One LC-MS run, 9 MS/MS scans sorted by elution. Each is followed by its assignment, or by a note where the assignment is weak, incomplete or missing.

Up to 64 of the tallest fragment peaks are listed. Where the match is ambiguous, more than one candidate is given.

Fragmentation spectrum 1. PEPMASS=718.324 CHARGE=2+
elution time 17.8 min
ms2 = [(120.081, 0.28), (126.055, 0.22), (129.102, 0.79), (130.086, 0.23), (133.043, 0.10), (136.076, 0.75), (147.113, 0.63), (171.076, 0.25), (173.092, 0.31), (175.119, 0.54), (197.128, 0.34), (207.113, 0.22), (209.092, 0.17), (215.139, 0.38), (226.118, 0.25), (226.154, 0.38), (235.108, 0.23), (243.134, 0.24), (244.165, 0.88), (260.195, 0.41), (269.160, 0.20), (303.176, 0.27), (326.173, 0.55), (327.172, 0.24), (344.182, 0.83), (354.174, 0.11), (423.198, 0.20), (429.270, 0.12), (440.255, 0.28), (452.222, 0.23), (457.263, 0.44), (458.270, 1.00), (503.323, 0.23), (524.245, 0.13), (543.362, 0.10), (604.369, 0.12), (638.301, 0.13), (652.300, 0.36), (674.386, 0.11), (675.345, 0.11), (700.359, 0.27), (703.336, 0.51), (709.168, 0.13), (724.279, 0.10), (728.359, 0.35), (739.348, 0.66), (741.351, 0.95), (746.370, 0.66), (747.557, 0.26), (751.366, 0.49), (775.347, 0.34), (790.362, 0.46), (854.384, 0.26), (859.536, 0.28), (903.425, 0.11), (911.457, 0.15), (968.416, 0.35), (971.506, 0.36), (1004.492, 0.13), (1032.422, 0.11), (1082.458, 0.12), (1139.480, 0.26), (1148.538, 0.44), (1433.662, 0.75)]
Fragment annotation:
175.119	y(1)
452.222	y(3)
638.301	y(4)
739.348	y(5)
968.416	y(7)
1082.458	y(8)
1139.480	y(9)
226.118	b(2)
354.174	b(4)
209.092	b(2)-NH3
269.160	a(3)
136.076	immonium Y
First choice: KN[-17.0265]AGNNDTWYNR - 75%

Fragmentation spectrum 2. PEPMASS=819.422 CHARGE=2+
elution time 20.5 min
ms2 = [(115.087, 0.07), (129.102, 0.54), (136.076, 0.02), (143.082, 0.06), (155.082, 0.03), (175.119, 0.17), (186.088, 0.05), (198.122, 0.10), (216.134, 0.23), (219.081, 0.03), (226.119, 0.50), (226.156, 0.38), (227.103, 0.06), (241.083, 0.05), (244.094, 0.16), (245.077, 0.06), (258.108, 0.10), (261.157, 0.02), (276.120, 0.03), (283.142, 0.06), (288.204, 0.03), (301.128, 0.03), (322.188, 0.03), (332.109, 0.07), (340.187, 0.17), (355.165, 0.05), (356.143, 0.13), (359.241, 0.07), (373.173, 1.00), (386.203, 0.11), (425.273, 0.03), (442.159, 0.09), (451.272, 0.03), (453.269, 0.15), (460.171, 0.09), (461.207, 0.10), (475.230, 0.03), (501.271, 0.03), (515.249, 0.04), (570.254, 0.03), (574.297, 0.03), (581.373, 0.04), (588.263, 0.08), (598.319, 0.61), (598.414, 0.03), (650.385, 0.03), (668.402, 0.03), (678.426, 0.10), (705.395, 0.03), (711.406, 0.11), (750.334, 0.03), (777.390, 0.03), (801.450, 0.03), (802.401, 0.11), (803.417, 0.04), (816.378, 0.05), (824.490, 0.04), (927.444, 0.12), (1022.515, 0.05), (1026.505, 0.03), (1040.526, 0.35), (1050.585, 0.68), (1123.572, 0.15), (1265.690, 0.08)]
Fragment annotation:
276.120	y(2)
373.173	y(3)
501.271	y(4)
598.319	y(5)
711.406	y(6)
824.490	y(7)
1050.585	y(9)
244.094	b(3)
460.171	b(5)
588.263	b(6)
927.444	b(9)
1040.526	b(10)
258.108	y(2)-H2O
355.165	y(3)-H2O
356.143	y(3)-NH3
442.159	b(5)-H2O
570.254	b(6)-H2O
1022.515	b(10)-H2O
198.122	int. PQ-CO
216.134	int. SK
226.119	int. PQ
226.156	int. KP
227.103	int. PE
245.077	int. DE
332.109	int. DES
340.187	int. PEL
453.269	int. PELL
First choice: AGDESKPELLPKPQE - 99%
Mods: none | Matched intensity: 69% | Cleavage: one end was not made by the enzyme

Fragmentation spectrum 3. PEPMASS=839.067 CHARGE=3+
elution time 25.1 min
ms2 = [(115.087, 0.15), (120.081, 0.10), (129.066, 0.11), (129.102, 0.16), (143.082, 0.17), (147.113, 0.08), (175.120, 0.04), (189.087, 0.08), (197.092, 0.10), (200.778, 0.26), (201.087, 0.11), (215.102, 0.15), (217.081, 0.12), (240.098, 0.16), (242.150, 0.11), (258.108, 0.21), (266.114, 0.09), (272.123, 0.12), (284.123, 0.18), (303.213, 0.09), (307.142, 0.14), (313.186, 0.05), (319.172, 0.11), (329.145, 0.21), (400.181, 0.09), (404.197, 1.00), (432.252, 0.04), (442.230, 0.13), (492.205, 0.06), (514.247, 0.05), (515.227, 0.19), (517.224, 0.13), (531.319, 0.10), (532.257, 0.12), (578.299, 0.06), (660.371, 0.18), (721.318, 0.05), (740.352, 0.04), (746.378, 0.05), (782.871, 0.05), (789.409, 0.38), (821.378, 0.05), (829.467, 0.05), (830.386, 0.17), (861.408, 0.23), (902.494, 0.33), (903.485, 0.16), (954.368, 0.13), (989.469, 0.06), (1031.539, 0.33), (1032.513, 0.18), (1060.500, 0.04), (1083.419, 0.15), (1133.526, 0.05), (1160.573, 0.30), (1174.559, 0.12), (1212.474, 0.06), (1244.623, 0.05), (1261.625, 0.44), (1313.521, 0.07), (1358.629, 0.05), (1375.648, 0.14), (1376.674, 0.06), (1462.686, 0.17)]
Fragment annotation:
147.113	y(1)
307.142	y(2)
404.197	y(3)
532.257	y(4)
746.378	y(6)
861.408	y(7)
989.469	y(8)
1060.500	y(9)
1174.559	y(10)
143.082	b(2)
272.123	b(3)
400.181	b(4)
129.102	y(1)-H2O
515.227	y(4)-NH3
115.087	a(2)
329.145	int. AEQ
442.230	int. AEQL
First choice: AAEQLNANDKDGINAQDTIQPC[+57.0215]K at M+1 - 85% / AAEQLN[+0.9840]ANDKDGINAQDTIQPC[+57.0215]K - 5%
The 1 Da shift has two readings: isotope or deamidation.
Mods: carbamidomethylation on C22 | Matched intensity: 33% | Protein: MICOS complex subunit MIC25 isoform X1 (551742, A0A7M7SRM2)

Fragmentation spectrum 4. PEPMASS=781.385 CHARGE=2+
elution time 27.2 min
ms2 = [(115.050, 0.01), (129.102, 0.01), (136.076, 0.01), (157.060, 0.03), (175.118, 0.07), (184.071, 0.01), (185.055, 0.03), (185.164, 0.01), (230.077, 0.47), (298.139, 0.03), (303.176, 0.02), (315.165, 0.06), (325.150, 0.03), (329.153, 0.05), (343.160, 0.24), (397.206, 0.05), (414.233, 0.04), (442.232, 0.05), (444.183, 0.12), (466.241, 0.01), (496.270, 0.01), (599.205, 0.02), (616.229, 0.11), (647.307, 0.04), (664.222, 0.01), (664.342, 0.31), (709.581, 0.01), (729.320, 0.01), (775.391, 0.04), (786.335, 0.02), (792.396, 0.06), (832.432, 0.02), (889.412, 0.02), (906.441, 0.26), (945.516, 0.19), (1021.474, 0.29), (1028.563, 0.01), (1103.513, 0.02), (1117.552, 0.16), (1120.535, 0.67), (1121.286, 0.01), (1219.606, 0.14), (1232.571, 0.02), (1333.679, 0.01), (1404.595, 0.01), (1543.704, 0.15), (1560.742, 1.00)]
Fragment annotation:
175.118	y(1)
303.176	y(2)
466.241	y(3)
664.342	y(5)
792.396	y(6)
906.441	y(7)
1021.474	y(8)
1120.535	y(9)
1219.606	y(10)
230.077	b(2)
343.160	b(3)
442.232	b(4)
889.412	y(7)-NH3
1103.513	y(9)-NH3
325.150	b(3)-H2O
315.165	a(3)
414.233	a(4)
136.076	immonium Y
First choice: NN[+0.9840]LVVDNQPTYQR - 80% / N[+0.9840]NLVVDNQPTYQR - 20%
Localization is not certain.
Protein: Neuroglian isoform X1 (411829, A0A7M7MKH7)

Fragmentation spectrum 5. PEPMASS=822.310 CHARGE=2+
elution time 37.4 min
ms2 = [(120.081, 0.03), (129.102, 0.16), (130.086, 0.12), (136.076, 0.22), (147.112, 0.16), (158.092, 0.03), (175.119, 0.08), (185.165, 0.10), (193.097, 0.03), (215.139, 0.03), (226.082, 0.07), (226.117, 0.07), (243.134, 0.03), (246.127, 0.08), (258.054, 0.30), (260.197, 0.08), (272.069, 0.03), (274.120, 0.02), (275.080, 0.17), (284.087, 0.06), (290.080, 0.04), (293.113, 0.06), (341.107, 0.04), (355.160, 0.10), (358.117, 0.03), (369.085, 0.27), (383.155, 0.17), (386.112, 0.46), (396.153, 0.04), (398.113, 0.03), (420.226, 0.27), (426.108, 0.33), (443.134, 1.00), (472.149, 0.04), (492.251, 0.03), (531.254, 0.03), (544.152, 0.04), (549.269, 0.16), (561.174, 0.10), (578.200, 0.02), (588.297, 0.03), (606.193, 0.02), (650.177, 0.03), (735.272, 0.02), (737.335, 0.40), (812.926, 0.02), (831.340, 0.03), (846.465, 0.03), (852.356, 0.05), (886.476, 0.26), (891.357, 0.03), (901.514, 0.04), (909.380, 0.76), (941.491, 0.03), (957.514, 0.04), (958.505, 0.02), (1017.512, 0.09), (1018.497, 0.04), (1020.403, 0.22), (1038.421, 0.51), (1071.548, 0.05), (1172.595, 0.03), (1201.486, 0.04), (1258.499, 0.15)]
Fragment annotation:
147.112	y(1)
260.197	y(2)
420.226	y(3)
549.269	y(4)
737.335	y(6)
852.356	y(7)
909.380	y(8)
1038.421	y(9)
1201.486	y(10)
1258.499	y(11)
275.080	b(2)
386.112	b(3)
443.134	b(4)
606.193	b(5)
129.102	y(1)-H2O
130.086	y(1)-NH3
531.254	y(4)-H2O
1020.403	y(9)-H2O
258.054	b(2)-NH3
369.085	b(3)-NH3
426.108	b(4)-NH3
358.117	a(3)
578.200	a(5)
226.082	int. NQ[-17.0265]
246.127	int. C[+57.0215]I-CO
272.069	int. EC[+57.0215]-H2O
274.120	int. C[+57.0215]I
290.080	int. EC[+57.0215]
293.113	int. YE
136.076	immonium Y
First choice: C[+57.0215]NQ[-17.0265]GYEGDGMEC[+57.0215]IK - 75%

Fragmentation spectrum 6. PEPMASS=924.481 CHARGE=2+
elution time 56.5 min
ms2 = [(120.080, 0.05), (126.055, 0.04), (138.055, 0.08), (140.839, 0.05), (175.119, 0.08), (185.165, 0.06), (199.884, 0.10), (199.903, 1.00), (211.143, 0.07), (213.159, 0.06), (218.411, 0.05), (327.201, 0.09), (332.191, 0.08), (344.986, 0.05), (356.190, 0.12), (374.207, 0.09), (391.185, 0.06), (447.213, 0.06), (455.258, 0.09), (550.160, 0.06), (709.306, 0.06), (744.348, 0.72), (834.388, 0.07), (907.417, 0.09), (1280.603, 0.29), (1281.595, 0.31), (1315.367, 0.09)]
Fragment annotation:
332.191	y(3)
447.213	y(4)
744.348	y(7)
907.417	y(8)
1280.603	y(11)
213.159	b(2)
455.258	b(4)
185.165	a(2)
356.190	int. LQN
374.207	int. PIY
1281.595	y(11) 13C
First choice: VLQNLPIYYPAEN[+0.9840]GQK - 90%
Mods: deamidation on N13 | Matched intensity: 50% | Protein: Ras GTPase-activating protein-binding protein 2 (551602, A0A7M7R9S3)

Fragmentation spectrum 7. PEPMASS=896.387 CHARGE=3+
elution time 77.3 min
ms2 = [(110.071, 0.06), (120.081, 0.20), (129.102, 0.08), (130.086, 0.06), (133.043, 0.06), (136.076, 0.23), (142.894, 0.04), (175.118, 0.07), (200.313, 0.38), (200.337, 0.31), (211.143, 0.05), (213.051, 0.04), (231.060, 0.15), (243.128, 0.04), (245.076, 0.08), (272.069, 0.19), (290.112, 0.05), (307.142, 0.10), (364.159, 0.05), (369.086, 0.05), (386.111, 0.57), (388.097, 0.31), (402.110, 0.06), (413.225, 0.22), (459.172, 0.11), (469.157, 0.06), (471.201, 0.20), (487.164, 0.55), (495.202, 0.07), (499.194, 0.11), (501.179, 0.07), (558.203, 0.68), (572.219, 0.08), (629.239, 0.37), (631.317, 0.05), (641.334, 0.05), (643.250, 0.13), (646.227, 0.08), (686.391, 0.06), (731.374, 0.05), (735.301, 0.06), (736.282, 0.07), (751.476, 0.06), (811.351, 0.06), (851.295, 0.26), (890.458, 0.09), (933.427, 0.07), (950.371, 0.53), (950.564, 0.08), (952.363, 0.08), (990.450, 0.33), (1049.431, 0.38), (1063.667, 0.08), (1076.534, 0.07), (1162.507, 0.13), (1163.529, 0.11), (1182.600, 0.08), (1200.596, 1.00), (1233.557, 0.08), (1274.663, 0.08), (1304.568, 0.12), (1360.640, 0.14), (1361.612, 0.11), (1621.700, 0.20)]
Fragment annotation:
175.118	y(1)
413.225	y(3)
641.334	y(5)
933.427	y(7)
990.450	y(8)
1200.596	y(10)
1360.640	y(11)
1621.700	y(13)
811.351	y(13)²⁺
272.069	b(2)
386.111	b(3)
499.194	b(4)
646.227	b(5)
369.086	b(3)-NH3
133.043	a(1)
471.201	a(4)
110.071	immonium H
136.076	immonium Y
First choice: C[+57.0215]Q[-17.0265]NLM[+15.9949]GSYIC[+57.0215]TC[+57.0215]PLGYELDHTR - 65% / C[+57.0215]QN[-17.0265]LM[+15.9949]GSYIC[+57.0215]TC[+57.0215]PLGYELDHTR - 10%
Localization is not certain.

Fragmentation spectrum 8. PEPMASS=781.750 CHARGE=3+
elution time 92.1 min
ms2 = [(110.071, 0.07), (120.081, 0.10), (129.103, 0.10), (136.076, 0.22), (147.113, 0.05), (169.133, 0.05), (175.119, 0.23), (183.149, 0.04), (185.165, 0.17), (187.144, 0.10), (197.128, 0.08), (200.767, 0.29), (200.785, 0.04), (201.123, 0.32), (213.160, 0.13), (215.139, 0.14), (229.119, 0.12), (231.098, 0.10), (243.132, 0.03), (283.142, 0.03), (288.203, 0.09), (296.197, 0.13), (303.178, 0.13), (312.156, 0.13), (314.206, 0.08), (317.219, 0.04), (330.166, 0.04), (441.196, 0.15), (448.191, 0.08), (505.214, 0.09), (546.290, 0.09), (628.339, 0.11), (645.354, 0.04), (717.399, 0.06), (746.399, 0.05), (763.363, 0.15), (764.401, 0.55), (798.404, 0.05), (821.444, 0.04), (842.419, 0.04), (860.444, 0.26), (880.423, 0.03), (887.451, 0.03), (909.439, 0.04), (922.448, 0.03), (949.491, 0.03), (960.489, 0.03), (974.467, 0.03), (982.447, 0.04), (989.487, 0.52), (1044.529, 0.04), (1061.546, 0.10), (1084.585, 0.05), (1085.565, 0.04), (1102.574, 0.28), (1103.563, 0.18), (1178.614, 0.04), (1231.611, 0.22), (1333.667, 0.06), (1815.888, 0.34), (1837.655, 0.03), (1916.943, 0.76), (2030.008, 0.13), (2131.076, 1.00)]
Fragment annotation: nothing assigned
First choice: no peptide assigned

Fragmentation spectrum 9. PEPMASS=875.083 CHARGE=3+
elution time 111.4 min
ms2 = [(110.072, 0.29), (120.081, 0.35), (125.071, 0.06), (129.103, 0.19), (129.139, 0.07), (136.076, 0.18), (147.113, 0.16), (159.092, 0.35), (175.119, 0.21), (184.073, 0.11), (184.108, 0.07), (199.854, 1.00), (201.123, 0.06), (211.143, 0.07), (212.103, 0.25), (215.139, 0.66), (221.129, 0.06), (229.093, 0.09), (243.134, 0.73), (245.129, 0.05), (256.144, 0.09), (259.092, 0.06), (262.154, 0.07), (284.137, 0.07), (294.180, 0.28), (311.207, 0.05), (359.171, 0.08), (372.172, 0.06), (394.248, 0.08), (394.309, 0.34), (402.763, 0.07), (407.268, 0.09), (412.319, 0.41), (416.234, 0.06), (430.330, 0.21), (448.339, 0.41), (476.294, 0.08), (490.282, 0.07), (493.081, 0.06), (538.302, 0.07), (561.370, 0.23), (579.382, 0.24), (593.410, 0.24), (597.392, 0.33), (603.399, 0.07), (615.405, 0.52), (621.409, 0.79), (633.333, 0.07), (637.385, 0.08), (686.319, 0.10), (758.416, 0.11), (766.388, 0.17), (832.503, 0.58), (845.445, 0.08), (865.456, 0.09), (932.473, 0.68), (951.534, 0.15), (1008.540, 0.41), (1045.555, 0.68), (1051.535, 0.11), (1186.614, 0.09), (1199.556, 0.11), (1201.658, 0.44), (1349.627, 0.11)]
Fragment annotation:
147.113	y(1)
294.180	y(2)
407.268	y(3)
538.302	y(4)
766.388	y(6)
865.456	y(7)
1051.535	y(8)
243.134	b(2)
372.172	b(3)
129.103	y(1)-H2O
215.139	a(2)
359.171	int. NML
110.072	immonium H
120.081	immonium F
159.092	immonium W
First choice: IEEPWGTMIHNDFWVNNMLFK at M+2 - 85%
Mods: none | Matched intensity: 26% | Protein: Uncharacterized protein LOC725439 (LOC725439, A0A7M7IGK5)

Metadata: Taxon: Apis mellifera. The proteins were cleaved with trypsin. MS/MS acquired on Q Exactive.